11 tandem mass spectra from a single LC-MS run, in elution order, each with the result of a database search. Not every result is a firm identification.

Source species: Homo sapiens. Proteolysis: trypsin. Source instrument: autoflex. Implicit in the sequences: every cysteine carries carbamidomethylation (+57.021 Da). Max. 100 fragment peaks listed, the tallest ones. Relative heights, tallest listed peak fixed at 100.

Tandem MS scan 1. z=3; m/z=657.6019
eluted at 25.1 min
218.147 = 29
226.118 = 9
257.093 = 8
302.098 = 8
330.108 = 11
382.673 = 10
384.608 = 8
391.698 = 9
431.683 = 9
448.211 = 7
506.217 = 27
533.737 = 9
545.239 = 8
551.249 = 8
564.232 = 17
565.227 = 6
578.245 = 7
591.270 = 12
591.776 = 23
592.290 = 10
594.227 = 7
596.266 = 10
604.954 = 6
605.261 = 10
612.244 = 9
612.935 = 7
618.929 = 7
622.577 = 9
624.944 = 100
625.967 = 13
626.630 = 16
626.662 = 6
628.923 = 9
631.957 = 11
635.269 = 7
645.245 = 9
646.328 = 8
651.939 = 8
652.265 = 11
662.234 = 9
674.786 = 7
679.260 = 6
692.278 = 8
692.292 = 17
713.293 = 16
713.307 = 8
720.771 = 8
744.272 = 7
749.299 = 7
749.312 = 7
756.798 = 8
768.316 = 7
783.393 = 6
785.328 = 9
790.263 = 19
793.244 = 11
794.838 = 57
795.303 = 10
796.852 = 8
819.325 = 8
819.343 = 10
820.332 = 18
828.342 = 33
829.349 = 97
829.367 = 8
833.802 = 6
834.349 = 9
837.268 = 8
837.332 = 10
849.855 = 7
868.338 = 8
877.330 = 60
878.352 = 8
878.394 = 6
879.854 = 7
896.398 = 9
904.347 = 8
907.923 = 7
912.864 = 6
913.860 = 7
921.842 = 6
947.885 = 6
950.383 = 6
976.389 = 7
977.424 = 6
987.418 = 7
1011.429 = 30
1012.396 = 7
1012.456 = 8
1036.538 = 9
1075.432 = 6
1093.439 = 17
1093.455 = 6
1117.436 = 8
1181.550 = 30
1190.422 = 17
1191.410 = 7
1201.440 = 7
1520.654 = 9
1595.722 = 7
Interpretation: SKS[+79.9663]YDEGLDDYREDAK (95%); S[+79.9663]KSYDEGLDDYREDAK (5%)
Same sequence; the site is what is uncertain.
Modified residues: phosphorylation on S3; Calculated mass: 1969.7942 Da; Cleavages seen: 9 of 15; Order not fixed by the main ion series: S1-K2, D5-E6, G7-L8, Y11-D14
Interpreted peaks (best match):
218.147: y(2)
302.098: internal DEG
448.211: b(4)-H3PO4
506.217: y(8)(2+)
591.270: y(10)(2+)
624.944: precursor-H3PO4(3+)
651.939: precursor-NH3(3+)
692.292: b(6)-H3PO4
713.307: y(12)(2+)
749.312: b(7)-H3PO4
790.263: b(6)
794.838: y(13)(2+)
828.342: b(14)-H3PO4(2+)
829.349: y(14)-H3PO4(2+)
868.338: b(14)-H2O(2+)
877.330: b(14)(2+)
878.352: y(14)(2+)
878.394: y(7)-H2O
896.398: y(7)
904.347: b(15)-NH3(2+)
912.864: b(15)(2+)
977.424: b(9)-H3PO4
1011.429: y(8)
1181.550: y(10)
1190.422: b(10)

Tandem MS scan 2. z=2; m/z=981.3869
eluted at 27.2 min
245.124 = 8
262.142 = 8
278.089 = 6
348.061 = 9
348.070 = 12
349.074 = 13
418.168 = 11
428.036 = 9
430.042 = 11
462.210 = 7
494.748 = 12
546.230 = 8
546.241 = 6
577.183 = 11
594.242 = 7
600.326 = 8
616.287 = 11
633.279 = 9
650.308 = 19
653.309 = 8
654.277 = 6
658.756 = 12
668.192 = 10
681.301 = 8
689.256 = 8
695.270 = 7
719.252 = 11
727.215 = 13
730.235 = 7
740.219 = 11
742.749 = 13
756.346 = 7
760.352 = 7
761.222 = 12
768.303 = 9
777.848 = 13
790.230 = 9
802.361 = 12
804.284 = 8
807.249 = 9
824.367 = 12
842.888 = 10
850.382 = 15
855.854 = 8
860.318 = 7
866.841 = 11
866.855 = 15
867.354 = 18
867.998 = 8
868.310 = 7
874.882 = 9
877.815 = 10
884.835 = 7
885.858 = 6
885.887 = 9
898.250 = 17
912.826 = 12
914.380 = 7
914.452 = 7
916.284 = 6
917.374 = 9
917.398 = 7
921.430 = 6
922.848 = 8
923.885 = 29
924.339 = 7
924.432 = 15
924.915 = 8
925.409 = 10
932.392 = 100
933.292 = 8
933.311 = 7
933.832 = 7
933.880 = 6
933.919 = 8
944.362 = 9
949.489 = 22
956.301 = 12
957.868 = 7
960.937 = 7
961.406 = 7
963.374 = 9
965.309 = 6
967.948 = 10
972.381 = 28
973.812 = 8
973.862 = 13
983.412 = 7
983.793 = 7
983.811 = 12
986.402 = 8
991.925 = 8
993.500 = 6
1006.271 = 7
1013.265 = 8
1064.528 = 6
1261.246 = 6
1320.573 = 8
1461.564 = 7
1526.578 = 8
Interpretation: GGDRDS[+79.9663]DDDSVLEATSSR (90%)
Modified residues: phosphorylation on S6; Calculated mass: 1960.7647 Da; Cleavages seen: 6 of 17; Order not fixed by the main ion series: G1-D3, R4-D5, S10-L12, E13-R18
Interpreted peaks:
245.124: y(2)-NH3
633.279: y(6)-NH3
650.308: y(6)
668.192: b(6)
866.855: y(15)(2+)
867.354: y(15)(2+) iso1
898.250: b(8)
932.392: precursor-H3PO4(2+)
944.362: y(17)-NH3(2+)
949.489: y(9)
972.381: precursor-H2O(2+)
1013.265: b(9)
1064.528: y(10)
1461.564: y(13)

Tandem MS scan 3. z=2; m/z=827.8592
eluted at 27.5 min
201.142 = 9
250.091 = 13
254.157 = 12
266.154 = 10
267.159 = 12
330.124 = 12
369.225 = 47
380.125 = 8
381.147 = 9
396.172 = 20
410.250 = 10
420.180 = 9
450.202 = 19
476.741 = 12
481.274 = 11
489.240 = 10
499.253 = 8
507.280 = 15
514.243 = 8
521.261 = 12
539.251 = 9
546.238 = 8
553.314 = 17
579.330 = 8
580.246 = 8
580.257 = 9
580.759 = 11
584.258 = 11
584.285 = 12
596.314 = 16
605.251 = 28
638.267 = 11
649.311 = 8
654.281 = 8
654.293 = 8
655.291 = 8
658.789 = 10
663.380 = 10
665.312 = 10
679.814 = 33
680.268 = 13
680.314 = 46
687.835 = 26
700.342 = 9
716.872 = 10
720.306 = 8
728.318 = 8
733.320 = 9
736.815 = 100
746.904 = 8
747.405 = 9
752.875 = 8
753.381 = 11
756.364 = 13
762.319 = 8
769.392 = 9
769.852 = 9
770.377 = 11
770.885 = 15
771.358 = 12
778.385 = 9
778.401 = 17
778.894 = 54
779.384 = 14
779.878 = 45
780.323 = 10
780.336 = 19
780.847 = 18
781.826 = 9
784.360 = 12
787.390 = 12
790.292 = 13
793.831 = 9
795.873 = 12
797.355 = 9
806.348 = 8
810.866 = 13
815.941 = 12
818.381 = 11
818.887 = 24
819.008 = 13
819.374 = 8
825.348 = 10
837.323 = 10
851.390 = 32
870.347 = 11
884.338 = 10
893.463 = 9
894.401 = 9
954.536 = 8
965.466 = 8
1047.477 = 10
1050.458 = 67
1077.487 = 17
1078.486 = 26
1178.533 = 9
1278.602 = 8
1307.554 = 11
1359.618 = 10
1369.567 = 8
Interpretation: EAFEQPQTSST[+79.9663]PPR (30%); EAFEQPQTSS[+79.9663]TPPR (25%); EAFEQPQTS[+79.9663]STPPR (25%); EAFEQPQT[+79.9663]SSTPPR (15%)
Same sequence; the site is what is uncertain.
Interpreted peaks (best match):
369.225: y(3)
476.741: y(9)-H3PO4(2+)
580.759: y(10)-H2O(2+)
605.251: b(5)
654.281: y(11)(2+)
825.348: y(7)
1050.458: y(9)
1178.533: y(10)
1307.554: y(11)

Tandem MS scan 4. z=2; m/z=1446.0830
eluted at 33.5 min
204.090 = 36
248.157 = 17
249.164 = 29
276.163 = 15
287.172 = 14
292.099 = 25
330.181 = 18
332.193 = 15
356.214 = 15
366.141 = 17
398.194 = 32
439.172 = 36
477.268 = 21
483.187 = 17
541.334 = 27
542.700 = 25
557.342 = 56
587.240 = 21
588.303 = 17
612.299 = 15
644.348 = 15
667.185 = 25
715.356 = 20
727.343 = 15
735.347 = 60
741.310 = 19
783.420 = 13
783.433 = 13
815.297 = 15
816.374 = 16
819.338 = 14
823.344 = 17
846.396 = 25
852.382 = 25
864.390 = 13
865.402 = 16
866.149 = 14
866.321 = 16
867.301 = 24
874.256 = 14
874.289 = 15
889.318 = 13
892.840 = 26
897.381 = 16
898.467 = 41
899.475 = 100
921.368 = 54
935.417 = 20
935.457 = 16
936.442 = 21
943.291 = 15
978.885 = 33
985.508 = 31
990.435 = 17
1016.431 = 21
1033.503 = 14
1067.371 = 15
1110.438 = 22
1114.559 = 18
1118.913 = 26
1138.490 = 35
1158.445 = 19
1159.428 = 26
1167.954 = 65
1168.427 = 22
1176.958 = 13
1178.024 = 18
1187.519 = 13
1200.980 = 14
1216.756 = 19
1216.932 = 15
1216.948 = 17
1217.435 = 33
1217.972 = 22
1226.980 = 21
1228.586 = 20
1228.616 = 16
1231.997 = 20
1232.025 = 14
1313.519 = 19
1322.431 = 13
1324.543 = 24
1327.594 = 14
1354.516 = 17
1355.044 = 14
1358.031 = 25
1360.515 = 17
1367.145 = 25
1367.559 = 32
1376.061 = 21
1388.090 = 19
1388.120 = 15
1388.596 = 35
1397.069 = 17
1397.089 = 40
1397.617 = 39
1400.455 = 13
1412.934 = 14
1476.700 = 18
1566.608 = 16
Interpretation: ALFKPPEDSQDDESDS[+79.9663]DAEEEQTTK (60%); ALFKPPEDSQDDES[+79.9663]DSDAEEEQTTK (35%)
Same sequence; the site is what is uncertain.
Interpreted peaks (best match):
248.157: y(2)
332.193: b(3)
477.268: y(4)
557.342: b(5)
588.303: y(5)-H2O
735.347: y(6)
783.433: b(7)
846.396: y(7)-H2O
864.390: y(7)
898.467: b(8)
921.368: b(16)(2+)
935.417: y(8)
978.885: b(17)(2+)
985.508: b(9)
1118.913: y(20)-H3PO4(2+)
1217.435: y(10)
1228.586: b(11)
1313.519: b(23)-H2O(2+)
1397.089: precursor-H3PO4(2+)

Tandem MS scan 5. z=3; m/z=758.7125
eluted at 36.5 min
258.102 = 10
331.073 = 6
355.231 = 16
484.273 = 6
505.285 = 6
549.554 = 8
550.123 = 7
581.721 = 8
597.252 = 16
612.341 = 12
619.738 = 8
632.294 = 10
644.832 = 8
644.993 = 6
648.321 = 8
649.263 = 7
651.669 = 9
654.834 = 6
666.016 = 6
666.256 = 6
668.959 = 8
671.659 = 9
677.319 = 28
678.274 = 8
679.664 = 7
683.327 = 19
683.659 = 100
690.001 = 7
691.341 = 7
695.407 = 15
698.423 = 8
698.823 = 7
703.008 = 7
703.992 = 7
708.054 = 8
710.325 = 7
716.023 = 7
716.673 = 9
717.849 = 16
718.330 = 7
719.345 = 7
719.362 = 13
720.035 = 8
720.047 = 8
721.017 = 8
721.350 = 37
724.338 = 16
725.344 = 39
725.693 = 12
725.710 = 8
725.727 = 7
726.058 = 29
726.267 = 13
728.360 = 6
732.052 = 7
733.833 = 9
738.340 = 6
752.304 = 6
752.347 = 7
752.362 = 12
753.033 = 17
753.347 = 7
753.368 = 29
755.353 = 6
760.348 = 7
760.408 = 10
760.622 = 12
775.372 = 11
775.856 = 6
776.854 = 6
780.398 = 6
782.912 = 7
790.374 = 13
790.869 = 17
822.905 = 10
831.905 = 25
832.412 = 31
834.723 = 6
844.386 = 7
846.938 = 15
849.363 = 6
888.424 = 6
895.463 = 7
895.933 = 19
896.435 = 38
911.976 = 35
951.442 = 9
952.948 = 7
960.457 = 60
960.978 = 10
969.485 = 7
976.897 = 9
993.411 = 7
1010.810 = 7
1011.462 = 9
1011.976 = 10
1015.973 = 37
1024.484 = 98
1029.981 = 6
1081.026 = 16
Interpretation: LLQEQLDEISSRS[+79.9663]PPEKPK (75%); LLQEQLDEISS[+79.9663]RSPPEKPK (15%); LLQEQLDEIS[+79.9663]SRSPPEKPK (10%)
Same sequence; the site is what is uncertain.
Interpreted peaks (best match):
355.231: b(3)
484.273: b(4)
612.341: b(5)
683.327: y(17)(3+)
695.407: y(6)
717.849: y(12)(2+)
721.017: y(18)(3+)
726.058: precursor-H3PO4(3+)
753.033: precursor-NH3(3+)
753.368: precursor-NH3(3+) iso1
775.372: y(13)(2+)
782.912: y(14)-H3PO4(2+)
790.374: b(13)(2+)
790.869: b(13)(2+) iso1
822.905: y(14)-H2O(2+)
831.905: y(14)(2+)
832.412: y(14)(2+) iso1
844.386: y(7)-H2O
846.938: y(15)-H3PO4(2+)
895.933: y(15)(2+)
896.435: y(15)(2+) iso1
951.442: y(16)-H2O(2+)
960.457: y(16)(2+)
969.485: b(8)
1015.973: y(17)-NH3(2+)
1024.484: y(17)(2+)
1081.026: y(18)(2+)

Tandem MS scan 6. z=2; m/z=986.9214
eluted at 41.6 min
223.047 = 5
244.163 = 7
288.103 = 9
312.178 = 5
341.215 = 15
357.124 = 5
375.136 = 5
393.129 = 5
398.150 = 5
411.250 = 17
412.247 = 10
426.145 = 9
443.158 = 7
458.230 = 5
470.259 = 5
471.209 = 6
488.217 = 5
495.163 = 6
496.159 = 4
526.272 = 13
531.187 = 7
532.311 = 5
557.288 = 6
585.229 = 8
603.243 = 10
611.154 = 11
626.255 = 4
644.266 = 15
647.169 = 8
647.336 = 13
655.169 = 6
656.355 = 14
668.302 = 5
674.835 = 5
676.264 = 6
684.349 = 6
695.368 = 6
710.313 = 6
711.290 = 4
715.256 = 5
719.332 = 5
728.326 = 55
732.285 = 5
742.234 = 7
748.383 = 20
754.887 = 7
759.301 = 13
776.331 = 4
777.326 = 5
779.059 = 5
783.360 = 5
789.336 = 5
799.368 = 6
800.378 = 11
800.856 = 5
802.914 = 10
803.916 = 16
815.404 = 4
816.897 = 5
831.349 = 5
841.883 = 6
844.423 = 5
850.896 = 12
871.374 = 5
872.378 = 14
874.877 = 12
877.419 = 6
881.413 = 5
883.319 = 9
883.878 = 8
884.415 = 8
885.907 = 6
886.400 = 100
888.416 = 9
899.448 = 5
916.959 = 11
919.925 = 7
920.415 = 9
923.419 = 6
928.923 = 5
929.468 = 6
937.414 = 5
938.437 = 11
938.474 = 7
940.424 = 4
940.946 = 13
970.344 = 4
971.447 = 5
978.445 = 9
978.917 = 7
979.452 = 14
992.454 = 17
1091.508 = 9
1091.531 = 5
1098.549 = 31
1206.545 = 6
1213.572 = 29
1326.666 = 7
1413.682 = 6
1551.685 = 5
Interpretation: SSS[+79.9663]MSSIDLVSASDDVHR (45%); SSSMS[+79.9663]SIDLVSASDDVHR (35%); S[+79.9663]SSMSSIDLVSASDDVHR (5%); SSSMSS[+79.9663]IDLVSASDDVHR (5%)
Same sequence; the site is what is uncertain.
Interpreted peaks (best match):
312.178: y(2)
375.136: b(4)-H3PO4
411.250: y(3)
526.272: y(4)
647.169: b(6)
710.313: y(6)-H2O
728.326: y(6)
742.234: b(7)-H2O
799.368: y(7)
850.896: y(16)-H3PO4(2+)
886.400: y(8)
970.344: b(9)-H2O
1098.549: y(10)
1213.572: y(11)
1326.666: y(12)
1413.682: y(13)

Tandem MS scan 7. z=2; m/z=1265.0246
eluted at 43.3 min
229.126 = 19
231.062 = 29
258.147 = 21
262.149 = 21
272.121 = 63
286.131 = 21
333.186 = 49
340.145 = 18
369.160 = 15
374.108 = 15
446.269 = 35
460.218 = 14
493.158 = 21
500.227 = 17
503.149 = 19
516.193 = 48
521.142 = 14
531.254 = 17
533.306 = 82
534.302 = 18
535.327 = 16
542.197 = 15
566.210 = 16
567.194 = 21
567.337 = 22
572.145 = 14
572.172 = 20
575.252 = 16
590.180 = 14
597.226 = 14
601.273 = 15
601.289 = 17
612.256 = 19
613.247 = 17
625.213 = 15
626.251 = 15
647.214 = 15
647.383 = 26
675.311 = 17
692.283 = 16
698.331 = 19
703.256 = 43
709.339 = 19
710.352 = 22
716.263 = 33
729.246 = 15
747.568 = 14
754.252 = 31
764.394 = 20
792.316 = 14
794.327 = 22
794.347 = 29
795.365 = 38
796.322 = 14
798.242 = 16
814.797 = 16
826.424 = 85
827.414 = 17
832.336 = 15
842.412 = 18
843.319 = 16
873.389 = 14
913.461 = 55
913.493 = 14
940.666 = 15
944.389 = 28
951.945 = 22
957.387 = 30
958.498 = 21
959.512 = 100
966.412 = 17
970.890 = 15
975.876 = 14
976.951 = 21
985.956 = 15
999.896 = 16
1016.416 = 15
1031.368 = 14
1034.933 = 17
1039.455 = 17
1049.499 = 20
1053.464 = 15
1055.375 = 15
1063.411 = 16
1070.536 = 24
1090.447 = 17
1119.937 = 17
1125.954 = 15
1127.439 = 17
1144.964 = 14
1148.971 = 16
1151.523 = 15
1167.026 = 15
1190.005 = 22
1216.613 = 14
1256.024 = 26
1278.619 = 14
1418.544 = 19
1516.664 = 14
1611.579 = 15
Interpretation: DGVEDIDSQGDGSS[+79.9663]QPDTISIASR (45%); DGVEDIDSQGDGS[+79.9663]SQPDTISIASR (35%); DGVEDIDS[+79.9663]QGDGSSQPDTISIASR (5%)
Same sequence; the site is what is uncertain.
Interpreted peaks (best match):
262.149: y(2)
272.121: b(3)
333.186: y(3)
446.269: y(4)
516.193: b(5)
533.306: y(5)
959.512: y(9)
1016.416: b(10)
1070.536: y(10)-NH3
1256.024: precursor-H2O(2+)

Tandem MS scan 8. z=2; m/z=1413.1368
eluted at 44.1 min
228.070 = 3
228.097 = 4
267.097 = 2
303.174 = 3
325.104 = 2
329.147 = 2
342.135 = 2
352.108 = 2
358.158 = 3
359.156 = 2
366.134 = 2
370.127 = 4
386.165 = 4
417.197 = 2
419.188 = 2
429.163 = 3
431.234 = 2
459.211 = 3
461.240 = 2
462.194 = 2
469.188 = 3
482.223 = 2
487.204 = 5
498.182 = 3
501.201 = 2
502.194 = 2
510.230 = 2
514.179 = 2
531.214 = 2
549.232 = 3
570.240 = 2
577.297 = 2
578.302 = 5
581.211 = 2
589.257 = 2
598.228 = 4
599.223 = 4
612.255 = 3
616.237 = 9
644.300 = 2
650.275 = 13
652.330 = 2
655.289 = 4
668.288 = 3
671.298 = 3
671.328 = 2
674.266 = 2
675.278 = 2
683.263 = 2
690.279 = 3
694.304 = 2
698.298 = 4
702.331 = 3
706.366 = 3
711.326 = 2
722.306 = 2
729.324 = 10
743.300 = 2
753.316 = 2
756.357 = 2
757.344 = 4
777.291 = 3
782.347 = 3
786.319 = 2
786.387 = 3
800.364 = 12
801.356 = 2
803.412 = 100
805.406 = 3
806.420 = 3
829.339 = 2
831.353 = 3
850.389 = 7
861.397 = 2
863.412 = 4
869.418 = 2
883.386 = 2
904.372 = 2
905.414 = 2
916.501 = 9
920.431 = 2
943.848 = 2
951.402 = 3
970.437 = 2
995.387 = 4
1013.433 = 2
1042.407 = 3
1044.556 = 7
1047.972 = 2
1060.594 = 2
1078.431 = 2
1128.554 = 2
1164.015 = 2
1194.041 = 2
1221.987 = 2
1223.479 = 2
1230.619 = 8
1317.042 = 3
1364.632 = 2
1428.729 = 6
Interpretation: EVEEELATSGGQS[+79.9663]PTGEQIPQFQQR (85%); EVEEELATS[+79.9663]GGQSPTGEQIPQFQQR (10%)
Same sequence; the site is what is uncertain.
Modified residues: phosphorylation on S13; Calculated mass: 2824.2553 Da; Cleavages seen: 14 of 24; Order not fixed by the main ion series: E1-E3, T8-S13, P14-T15, G16-E17, Q24-R25
Interpreted peaks (best match):
303.174: y(2)
358.158: b(3)
431.234: y(3)
469.188: b(4)-H2O
487.204: b(4)
578.302: y(4)
598.228: b(5)-H2O
616.237: b(5)
706.366: y(5)
711.326: b(6)-H2O
729.324: b(6)
782.347: b(7)-H2O
786.387: y(6)-NH3
800.364: b(7)
803.412: y(6)
916.501: y(7)
970.437: b(9)-H2O
1044.556: y(8)
1230.619: y(10)
1428.729: y(12)

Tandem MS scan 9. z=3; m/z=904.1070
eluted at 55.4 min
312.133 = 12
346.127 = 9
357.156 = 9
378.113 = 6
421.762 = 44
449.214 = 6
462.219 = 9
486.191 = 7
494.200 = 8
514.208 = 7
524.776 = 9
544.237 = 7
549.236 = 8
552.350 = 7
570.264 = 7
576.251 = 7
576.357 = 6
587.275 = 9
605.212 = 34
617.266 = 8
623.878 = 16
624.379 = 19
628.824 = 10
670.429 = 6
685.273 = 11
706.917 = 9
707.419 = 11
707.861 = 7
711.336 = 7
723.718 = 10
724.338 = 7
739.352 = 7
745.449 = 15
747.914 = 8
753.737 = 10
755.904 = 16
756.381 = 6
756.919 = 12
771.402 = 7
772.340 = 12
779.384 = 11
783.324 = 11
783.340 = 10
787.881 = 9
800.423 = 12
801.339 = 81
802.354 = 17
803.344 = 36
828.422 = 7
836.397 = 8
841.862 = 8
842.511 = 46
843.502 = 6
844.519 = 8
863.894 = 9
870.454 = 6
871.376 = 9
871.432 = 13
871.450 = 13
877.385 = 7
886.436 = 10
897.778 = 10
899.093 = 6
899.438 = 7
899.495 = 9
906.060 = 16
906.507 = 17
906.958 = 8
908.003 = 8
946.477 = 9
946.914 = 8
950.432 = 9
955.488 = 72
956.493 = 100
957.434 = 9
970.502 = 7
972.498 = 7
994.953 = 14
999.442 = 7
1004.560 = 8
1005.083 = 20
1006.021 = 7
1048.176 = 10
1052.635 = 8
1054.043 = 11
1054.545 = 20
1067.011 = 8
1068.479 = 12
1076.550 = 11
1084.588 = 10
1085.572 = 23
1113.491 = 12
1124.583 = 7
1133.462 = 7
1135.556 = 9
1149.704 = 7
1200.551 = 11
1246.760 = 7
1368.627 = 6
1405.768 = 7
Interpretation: ESEVCPVPTNSPS[+79.9663]PPPLPPPPPLPK (98%)
Modified residues: phosphorylation on S13; Calculated mass: 2709.3125 Da; Cleavages seen: 12 of 24; Order not fixed by the main ion series: E1-E3, V4-C5, P6-V7, P12-S13, P16-L17, P19-K25
Interpreted peaks:
346.127: b(3)
357.156: internal VCP
421.762: y(8)(2+)
605.212: b(5)
623.878: y(12)(2+)
624.379: y(12)(2+) iso1
706.917: y(14)-H3PO4(2+)
707.419: y(14)-H3PO4(2+) iso1
745.449: y(7)
755.904: y(14)(2+)
783.340: b(7)-H2O
801.339: b(7)
842.511: y(8)
871.450: precursor-H3PO4(3+)
906.507: y(18)-H3PO4(2+)
906.958: y(17)(2+)
946.477: y(18)-H2O(2+)
955.488: y(18)(2+)
999.442: b(9)
1004.560: y(20)-H3PO4(2+)
1052.635: y(10)
1084.588: y(21)-H3PO4(2+)
1113.491: b(10)
1124.583: y(21)-H2O(2+)
1149.704: y(11)
1246.760: y(12)

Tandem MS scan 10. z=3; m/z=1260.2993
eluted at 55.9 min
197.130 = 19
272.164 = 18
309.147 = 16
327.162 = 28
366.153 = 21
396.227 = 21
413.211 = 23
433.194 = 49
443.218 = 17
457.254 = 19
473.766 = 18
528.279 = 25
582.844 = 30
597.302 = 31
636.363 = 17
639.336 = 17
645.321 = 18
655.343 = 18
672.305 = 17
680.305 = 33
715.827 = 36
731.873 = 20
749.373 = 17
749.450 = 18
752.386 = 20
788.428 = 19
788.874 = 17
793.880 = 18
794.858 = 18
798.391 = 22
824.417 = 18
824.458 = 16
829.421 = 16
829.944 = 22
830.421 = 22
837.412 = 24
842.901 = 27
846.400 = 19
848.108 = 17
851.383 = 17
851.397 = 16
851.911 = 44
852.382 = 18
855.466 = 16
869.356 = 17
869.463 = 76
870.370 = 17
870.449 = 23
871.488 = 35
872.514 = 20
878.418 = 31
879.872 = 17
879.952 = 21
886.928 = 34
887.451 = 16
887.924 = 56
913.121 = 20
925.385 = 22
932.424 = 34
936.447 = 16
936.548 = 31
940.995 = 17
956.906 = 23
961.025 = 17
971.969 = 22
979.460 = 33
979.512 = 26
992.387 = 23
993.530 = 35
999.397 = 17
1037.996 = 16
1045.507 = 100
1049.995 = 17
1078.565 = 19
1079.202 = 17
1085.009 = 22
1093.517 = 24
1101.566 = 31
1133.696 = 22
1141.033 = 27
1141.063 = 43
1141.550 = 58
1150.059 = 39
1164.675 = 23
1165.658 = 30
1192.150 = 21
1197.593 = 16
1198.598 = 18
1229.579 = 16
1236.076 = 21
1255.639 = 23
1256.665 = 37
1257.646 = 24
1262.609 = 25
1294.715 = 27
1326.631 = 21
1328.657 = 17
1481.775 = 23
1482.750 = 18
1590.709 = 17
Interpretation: LSAAPCIRPSSS[+79.9663]PPTVAPASASLPQPILSNQGILGDE (60%); LSAAPCIRPSSSPPTVAPAS[+79.9663]ASLPQPILSNQGILGDE (10%); LSAAPCIRPSS[+79.9663]SPPTVAPASASLPQPILSNQGILGDE (5%); LSAAPCIRPSSSPPT[+79.9663]VAPASASLPQPILSNQGILGDE (5%)
Same sequence; the site is what is uncertain.
Interpreted peaks (best match):
272.164: b(3)
413.211: internal NQGI
433.194: y(4)
842.901: b(16)-NH3(2+)
851.397: b(16)(2+)
869.463: b(8)
878.418: b(17)-NH3(2+)
886.928: b(17)(2+)
932.424: y(9)
1045.507: y(10)
1049.995: b(21)(2+)
1085.009: b(22)-NH3(2+)
1093.517: b(22)(2+)
1141.063: b(23)-H2O(2+)
1141.550: b(23)-NH3(2+)
1150.059: b(23)(2+)
1198.598: b(24)(2+)
1255.639: y(12)
1262.609: b(25)(2+)

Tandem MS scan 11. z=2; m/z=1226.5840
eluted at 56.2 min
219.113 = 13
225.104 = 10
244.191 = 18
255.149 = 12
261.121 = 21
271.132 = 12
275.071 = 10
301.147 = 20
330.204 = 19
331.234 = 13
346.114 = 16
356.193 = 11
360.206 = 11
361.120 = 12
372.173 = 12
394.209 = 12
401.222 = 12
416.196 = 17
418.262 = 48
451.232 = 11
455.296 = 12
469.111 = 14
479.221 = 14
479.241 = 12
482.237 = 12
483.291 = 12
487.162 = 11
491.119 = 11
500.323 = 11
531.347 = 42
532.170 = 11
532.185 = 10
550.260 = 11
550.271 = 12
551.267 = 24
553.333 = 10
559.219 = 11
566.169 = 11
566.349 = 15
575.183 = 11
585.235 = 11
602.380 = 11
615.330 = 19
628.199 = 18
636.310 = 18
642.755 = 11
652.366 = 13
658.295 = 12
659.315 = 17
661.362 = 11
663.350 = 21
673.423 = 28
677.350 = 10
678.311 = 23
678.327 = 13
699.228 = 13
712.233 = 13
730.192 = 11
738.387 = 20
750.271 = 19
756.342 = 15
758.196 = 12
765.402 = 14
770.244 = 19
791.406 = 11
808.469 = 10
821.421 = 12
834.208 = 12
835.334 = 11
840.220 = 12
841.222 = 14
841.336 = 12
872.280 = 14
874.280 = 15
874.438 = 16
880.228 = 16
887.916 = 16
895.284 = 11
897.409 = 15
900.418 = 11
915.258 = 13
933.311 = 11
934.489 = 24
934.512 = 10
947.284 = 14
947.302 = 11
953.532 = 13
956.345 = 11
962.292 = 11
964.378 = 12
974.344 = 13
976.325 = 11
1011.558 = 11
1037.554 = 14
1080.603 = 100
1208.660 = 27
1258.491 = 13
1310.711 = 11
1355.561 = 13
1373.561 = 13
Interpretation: IGVVGGCQEYT[+79.9663]GAPYFAAISALK (70%); IGVVGGCQEY[+79.9663]TGAPYFAAISALK (15%)
Same sequence; the site is what is uncertain.
Interpreted peaks (best match):
331.234: y(3)
418.262: y(4)
455.296: a(6)
483.291: b(6)
531.347: y(5)
602.380: y(6)
673.423: y(7)
900.418: b(9)
1080.603: y(10)
1208.660: y(12)